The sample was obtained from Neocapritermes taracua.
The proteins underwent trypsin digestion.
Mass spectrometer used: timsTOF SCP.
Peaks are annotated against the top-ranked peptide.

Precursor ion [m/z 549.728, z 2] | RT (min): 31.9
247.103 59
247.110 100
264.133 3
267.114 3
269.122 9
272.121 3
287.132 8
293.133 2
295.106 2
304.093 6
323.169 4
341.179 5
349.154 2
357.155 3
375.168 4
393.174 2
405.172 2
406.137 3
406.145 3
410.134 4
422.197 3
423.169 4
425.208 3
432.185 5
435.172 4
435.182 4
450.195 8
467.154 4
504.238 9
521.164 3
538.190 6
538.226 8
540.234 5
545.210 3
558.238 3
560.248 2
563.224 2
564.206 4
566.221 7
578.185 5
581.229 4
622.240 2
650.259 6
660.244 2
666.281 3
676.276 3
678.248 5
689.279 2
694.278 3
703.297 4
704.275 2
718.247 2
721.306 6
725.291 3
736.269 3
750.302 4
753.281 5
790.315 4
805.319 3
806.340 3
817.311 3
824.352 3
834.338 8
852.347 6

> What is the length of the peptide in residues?
Residues: 10.

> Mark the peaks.
- 247.110: y2 +PM
- 287.132: b3 +GTQ
- 450.195: b4 +Y
- 581.229: b5 +M
- 753.281: b7 +DG
- 852.347: b8 +V
- 269.122: b3-18
- 432.185: b4-18
- 563.224: b5-18
- 564.206: b5-17
- 678.248: b6-18
- 834.338: b8-18
- 422.197: a4
- 725.291: a7
- 824.352: a8
- 267.114: int. YM-28
- 272.121: int. DGV
- 295.106: int. YM
- 304.093: int. MDG
- 393.174: int. TQY
- 410.134: int. YMD
- 423.169: int. QYM
- 467.154: int. YMDG
- 538.190: int. QYMD

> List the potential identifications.
GTQYMDGVPM (confidence 99%)

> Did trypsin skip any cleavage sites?
Missed sites: 0.

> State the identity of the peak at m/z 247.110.
The peak at m/z 247.110 is y2: the last 2 residues (PM), charge 1+.

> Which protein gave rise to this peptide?
Laccase BP76 (A0A0S3AND7), residues 146 to 155.

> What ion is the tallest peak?
m/z 247.110 is identified as y2, representing the last 2 residues (PM), charge 1+.